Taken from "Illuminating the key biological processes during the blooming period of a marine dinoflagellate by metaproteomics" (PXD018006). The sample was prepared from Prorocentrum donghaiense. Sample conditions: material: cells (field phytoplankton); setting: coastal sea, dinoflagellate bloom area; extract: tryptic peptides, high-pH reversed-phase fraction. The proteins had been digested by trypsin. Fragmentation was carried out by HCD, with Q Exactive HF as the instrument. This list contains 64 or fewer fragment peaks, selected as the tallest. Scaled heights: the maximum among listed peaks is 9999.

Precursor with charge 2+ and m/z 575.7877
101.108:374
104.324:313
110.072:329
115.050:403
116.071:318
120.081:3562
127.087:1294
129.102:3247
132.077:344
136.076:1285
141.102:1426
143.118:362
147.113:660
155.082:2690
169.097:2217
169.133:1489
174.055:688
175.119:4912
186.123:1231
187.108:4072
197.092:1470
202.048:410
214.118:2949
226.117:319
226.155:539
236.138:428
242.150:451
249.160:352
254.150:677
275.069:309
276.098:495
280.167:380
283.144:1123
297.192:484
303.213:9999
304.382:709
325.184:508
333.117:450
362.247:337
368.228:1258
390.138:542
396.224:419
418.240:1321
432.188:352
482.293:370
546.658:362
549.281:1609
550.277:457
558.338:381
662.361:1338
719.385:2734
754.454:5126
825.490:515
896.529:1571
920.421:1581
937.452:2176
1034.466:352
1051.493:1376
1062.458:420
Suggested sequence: VNW(+31.99)GIMDKR
Posterior probability: 0.50
Alternatives: VNW(+31.99)GLMDKR (confidence 0.35)
Observed mass: 1149.561 Da
Peak identities (best match): 175.119 -> y1; 303.213 -> y2; 418.240 -> y3; 549.281 -> y4; 662.361 -> y5; 719.385 -> y6; 937.452 -> y7; 1051.493 -> y8; 214.118 -> b2; 432.188 -> b3; 920.421 -> y7-NH3; 1034.466 -> y8-NH3; 197.092 -> b2-NH3; 186.123 -> a2; 276.098 -> internal W(+31.99)G; 333.117 -> internal NW(+31.99); 390.138 -> internal NW(+31.99)G; 101.108 -> K immonium